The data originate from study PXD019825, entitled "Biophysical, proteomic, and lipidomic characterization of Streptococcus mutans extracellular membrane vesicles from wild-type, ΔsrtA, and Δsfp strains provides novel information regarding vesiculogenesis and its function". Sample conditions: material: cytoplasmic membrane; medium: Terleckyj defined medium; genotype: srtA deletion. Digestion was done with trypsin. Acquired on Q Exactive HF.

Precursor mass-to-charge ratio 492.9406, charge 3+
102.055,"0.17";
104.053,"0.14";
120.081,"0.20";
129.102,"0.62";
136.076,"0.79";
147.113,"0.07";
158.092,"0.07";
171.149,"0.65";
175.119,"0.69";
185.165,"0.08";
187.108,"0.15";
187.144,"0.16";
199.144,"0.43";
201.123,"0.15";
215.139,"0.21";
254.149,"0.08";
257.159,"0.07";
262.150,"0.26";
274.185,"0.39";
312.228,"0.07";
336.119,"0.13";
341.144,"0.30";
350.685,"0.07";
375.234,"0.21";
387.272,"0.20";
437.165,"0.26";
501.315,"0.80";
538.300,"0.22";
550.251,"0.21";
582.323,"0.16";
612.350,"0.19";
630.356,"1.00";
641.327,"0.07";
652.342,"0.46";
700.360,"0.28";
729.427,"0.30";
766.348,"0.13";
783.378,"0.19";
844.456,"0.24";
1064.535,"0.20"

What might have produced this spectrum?
VVLTGYDVENIVR (prob. 0.99)

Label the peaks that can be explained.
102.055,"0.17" immonium E;
104.053,"0.14" ?;
120.081,"0.20" ?;
129.102,"0.62" ?;
136.076,"0.79" immonium Y;
147.113,"0.07" ?;
158.092,"0.07" y1-NH3;
171.149,"0.65" a2;
175.119,"0.69" y1;
185.165,"0.08" ?;
187.108,"0.15" ?;
187.144,"0.16" int LT-CO;
199.144,"0.43" b2;
201.123,"0.15" ?;
215.139,"0.21" int LT;
254.149,"0.08" ?;
257.159,"0.07" y2-NH3;
262.150,"0.26" ?;
274.185,"0.39" y2;
312.228,"0.07" b3;
336.119,"0.13" int GYD;
341.144,"0.30" ?;
350.685,"0.07" ?;
375.234,"0.21" ?;
387.272,"0.20" y3;
437.165,"0.26" int TGYD;
501.315,"0.80" y4;
538.300,"0.22" ?;
550.251,"0.21" ?;
582.323,"0.16" ?;
612.350,"0.19" y5-H2O;
630.356,"1.00" y5;
641.327,"0.07" ?;
652.342,"0.46" ?;
700.360,"0.28" ?;
729.427,"0.30" y6;
766.348,"0.13" ?;
783.378,"0.19" ?;
844.456,"0.24" y7;
1064.535,"0.20" y9

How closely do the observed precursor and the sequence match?
The expected m/z is 492.9401, making the error +1.1 ppm.